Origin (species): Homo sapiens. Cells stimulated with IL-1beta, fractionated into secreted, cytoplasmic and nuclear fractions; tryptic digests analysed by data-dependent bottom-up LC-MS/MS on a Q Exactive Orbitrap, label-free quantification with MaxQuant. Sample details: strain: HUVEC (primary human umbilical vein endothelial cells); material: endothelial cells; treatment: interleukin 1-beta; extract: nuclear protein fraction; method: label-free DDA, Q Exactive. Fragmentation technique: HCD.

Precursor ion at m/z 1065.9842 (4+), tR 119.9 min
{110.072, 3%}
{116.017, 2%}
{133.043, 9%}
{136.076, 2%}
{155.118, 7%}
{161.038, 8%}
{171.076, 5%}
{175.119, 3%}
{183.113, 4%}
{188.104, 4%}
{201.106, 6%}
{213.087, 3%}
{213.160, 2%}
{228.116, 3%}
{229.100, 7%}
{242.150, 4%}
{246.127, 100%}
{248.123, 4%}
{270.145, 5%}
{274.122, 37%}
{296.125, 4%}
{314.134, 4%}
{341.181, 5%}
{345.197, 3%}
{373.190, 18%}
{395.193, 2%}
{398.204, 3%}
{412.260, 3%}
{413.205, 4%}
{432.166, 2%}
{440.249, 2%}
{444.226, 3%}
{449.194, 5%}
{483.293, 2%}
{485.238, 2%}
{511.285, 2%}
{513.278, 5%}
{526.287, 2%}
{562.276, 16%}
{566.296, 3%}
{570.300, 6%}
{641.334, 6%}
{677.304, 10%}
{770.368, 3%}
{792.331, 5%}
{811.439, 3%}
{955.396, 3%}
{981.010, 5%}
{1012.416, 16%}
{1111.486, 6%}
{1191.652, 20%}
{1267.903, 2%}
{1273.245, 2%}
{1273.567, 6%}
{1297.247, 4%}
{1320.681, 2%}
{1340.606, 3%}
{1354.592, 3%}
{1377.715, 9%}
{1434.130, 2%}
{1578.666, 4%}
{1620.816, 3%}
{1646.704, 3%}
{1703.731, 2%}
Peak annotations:
246.127,a2+
274.122,b2+
373.190,b3+
1012.416,y9+
562.276,y5+
677.304,y6+
133.043,a1+
1111.486,y10+
792.331,y7+
449.194,y4+
314.134,int PDT
296.125,int PDT-H2O
413.205,int PDTV
213.087,int PD
175.119,y1+
345.197,a3+
110.072,imm(H)
955.396,y8+
1646.704,y28++
444.226,b4+
1340.606,y23++
1273.245,y33+++
213.160,int IV
136.076,imm(Y)
432.166,y4-NH3+
526.287,int PDTVI
Proposed peptides:
1. C(+57.02)IVAPDTVIHC(+57.02)EGEPIKREDEEESLNEVGYDDIGGC(+57.02)R, probability 0.90
Mods: carbamidomethylation on C1, carbamidomethylation on C11 and carbamidomethylation on C36 | Elemental formula: C176H278N50O67S3 | Theoretical neutral mass: 4259.9046 Da | Precursor mass error: +0.7 ppm | Backbone bonds with an ion: 13 of 36 | Protein match: Transitional endoplasmic reticulum ATPase (VCP, P55072) | Neutral mass: 4259.908 Da